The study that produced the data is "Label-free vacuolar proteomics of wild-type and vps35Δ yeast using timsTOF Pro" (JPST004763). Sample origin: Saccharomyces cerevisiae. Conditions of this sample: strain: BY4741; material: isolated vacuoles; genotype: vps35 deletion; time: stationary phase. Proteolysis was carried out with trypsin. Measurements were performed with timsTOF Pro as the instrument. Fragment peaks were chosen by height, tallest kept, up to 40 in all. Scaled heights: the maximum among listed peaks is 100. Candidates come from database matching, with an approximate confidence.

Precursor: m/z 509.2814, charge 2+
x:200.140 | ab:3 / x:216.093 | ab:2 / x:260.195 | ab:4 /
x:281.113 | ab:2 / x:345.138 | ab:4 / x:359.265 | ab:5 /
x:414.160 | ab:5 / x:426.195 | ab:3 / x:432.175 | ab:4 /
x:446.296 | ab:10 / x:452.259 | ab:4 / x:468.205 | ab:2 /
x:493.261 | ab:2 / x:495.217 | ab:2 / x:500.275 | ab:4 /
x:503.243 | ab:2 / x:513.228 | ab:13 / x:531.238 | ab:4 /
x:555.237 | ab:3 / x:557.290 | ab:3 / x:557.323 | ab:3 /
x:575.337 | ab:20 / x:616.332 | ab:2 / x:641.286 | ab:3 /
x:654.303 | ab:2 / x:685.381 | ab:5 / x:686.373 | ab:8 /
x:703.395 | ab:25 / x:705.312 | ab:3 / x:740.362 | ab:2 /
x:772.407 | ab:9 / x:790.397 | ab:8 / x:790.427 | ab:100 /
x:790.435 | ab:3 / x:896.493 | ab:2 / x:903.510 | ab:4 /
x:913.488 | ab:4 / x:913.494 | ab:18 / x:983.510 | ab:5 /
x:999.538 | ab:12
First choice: NLSQESVLK (confidence 99%)
PTMs: none | Molecular formula: C43H76N12O16 | Calculated monoisotopic mass: 1016.5502 Da | Precursor mass error: -1.9 ppm | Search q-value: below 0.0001 | From protein: ER membrane protein complex subunit 2 (EMC2, P47133) | Residues the ladder does not order: L8-K9
What each peak is:
260.195 y2
359.265 y3
446.296 y4
575.337 y5
703.395 y6
790.427 y7
903.510 y8
452.259 y8²⁺
557.323 y5-H2O
685.381 y6-H2O
686.373 y6-NH3
426.195 b4-NH3
555.237 b5-NH3
641.286 b6-H2O
200.140 a2
500.275 precursor-H2O²⁺
345.138 int SQE